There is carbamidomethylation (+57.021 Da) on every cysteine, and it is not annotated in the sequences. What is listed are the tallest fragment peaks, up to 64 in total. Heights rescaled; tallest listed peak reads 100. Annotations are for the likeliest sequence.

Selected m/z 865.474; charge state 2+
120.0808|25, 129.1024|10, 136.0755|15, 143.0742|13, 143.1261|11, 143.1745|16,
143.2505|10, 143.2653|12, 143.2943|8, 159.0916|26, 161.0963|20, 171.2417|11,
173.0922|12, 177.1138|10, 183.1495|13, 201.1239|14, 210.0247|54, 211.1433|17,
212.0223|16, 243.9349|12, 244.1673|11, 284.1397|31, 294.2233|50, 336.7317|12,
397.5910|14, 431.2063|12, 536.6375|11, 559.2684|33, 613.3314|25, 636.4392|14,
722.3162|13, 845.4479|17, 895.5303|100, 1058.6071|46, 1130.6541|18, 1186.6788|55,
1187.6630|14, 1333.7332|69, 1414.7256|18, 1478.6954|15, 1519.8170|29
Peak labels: 120.0808 is imm F; 136.0755 is imm Y; 159.0916 is imm W; 183.1495 is a2; 211.1433 is b2; 284.1397 is internal PW; 294.2233 is y2; 559.2684 is internal PWFQ; 895.5303 is y7; 1058.6071 is y8; 1186.6788 is y9; 1333.7332 is y10; 1519.8170 is y11
Putative peptide: IPWFQYPIIYDIR[Label:13C(6)]
Assignment confidence: 0.99
Alternative assignments: none close
Modifications: a heavy SILAC label on R13
Formula: C81[13C]6H122N18O19
Matched intensity: 54%
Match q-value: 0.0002
Order not shown by the fragments: I1-P2, P7-D11, I12-R13

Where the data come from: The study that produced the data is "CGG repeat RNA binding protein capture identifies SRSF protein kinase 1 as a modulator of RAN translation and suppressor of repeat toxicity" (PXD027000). Biological source: Homo sapiens. Triplex SILAC HEK293T, PP7-tagged RNA baits captured with PCP-3xFLAG on M2 FLAG beads; on-bead DTT reduction and trypsin digestion; 50 cm PepMap C18 nano-LC, 180 min gradient; Orbitrap Fusion. The sample: strain: HEK293T; material: cells; extract: FLAG pull-down of PP7-tagged RNA. The enzyme used for digestion was trypsin. The mass spectrometer used was Orbitrap Fusion, with HCD as the fragmentation method.